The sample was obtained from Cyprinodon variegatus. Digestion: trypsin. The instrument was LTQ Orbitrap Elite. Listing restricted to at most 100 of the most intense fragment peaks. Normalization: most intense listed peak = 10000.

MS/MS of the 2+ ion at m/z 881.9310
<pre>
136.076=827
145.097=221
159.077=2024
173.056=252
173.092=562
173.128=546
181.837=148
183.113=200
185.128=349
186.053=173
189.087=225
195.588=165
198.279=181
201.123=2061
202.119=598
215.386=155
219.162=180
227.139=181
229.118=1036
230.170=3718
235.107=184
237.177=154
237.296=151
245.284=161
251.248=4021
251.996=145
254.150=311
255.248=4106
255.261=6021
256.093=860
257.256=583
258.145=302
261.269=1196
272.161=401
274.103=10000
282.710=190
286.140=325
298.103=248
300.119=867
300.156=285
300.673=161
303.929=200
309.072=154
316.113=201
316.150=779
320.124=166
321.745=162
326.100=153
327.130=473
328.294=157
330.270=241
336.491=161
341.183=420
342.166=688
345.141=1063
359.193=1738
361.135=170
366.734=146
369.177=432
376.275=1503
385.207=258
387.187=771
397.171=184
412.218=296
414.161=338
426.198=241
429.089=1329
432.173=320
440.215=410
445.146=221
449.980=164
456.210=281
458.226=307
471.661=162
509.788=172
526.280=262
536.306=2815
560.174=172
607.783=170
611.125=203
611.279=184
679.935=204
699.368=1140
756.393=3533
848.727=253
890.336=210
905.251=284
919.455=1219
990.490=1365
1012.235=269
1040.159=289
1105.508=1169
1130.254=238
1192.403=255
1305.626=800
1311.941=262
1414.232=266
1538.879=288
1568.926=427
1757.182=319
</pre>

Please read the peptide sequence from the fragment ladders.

With a charge of 2+, the precursor at m/z 881.9310 amounts to 1761.847 Da as a neutral molecule.

The y ions, taken from the C-terminus, build up from water plus a proton (19.018):
y1 376.275: +357.257 = K(+229.16)
y2 536.306: +160.031 = C(+57.02)
y3 699.368: +163.062 = Y
y4 756.393: +57.025 = G
y5 919.455: +163.062 = Y
y6 990.490: +71.035 = A
y7 1105.508: +115.018 = D
y9 1305.626: +200.118 = a gap that may be L/I + S, or T + V (this step gives no order)
Spacing between the final y ion and MH+: 457.23 = a gap, left open

b ladder as read from the N-terminus, with a proton (1.007) as the base:
b2 159.077: +158.070 = a gap that may be A + S, or G + T (this step gives no order)
b3 274.103: +115.026 = D
b4 387.187: +113.084 = L/I
b5 458.226: +71.039 = A

Putting the steps together: [158.070]DLA[200.118]DAYGYC[+57.0215]K[+229.1629]. This is not a full sequence. L is written for L/I.

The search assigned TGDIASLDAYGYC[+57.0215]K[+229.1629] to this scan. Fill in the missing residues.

TG accounts for the 158.070 gap (calc. 158.069).
SL accounts for the 200.118 gap (calc. 200.116).
Whole peptide: calculated 1761.845 Da, measured 1761.847.

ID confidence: almost certain
Peak identities:
ion	m/z
imm. Y	136.076
b2	159.077
cleaved tag	230.170
internal-IAS-H2O	254.150
b3-H2O	256.093
internal-IAS	272.161
b3	274.103
internal-GDI	286.140
internal-DIA	300.156
internal-SLD	316.150
a4	359.193
b4-H2O	369.177
y1	376.275
b4	387.187
b5-H2O	440.215
b5	458.226
y2	536.306
y3	699.368
y4	756.393
y5	919.455
y6	990.490
y7	1105.508
y9	1305.626